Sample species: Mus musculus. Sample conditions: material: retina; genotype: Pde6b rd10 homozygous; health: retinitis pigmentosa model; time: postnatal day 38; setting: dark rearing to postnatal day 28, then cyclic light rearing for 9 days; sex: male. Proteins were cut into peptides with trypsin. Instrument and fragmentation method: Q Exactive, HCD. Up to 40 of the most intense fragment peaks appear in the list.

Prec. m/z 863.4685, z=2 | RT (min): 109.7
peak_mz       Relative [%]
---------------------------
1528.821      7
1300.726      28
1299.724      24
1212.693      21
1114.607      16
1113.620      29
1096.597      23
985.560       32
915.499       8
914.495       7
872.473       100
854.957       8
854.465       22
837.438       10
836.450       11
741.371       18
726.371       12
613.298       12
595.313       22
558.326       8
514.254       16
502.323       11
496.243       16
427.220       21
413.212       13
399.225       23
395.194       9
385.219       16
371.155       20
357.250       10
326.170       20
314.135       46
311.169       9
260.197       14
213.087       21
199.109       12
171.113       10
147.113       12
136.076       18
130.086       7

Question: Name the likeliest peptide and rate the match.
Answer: TPDLSVQLPSADLELK [99%]

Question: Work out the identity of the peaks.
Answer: 130.086 (y1-NH3), 147.113 (y1), 171.113 (a2), 199.109 (b2), 213.087 (internal-PD), 260.197 (y2), 314.135 (b3), 326.170 (internal-PDL), 371.155 (internal-PSAD), 399.225 (a4), 427.220 (b4), 496.243 (b5-H2O), 502.323 (y4), 514.254 (b5), 595.313 (b6-H2O), 741.371 (b7), 836.450 (b8-H2O), 837.438 (b8-NH3), 854.465 (b8), 854.957 (precursor-NH3 2+), 872.473 (y8), 985.560 (y9), 1096.597 (y10-NH3), 1113.620 (y10), 1212.693 (y11), 1299.724 (y12), 1300.726 (y12 13C)

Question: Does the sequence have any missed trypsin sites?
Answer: The peptide contains none.

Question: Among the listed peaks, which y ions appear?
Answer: y1, y2, y4, y8, y9, y10, y11 and y12.